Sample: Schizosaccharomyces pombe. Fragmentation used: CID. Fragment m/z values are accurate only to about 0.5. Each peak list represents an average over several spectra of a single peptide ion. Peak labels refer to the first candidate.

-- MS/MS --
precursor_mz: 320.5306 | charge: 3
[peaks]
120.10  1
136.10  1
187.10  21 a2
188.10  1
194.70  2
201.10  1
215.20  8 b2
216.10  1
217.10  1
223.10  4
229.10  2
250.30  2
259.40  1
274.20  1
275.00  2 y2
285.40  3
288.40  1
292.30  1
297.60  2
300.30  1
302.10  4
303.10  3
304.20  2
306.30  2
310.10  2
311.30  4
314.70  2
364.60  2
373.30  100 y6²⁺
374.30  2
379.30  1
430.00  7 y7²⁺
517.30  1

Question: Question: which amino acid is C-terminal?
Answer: It is lysine (K).

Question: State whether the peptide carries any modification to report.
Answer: Negative.

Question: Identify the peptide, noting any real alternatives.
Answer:
1. TILDELKK (99%)

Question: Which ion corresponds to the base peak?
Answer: Peak m/z 373.30 -> y6²⁺: the last 6 residues (LDELKK), charge 2+.

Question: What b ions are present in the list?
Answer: b2.

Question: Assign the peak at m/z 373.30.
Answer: It is y6²⁺ at m/z 373.30: the last 6 residues (LDELKK), charge 2+.

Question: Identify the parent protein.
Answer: Methylthioribulose-1-phosphate dehydratase-like protein (SPAC9.06c, Q9UT22), residues 145 to 152.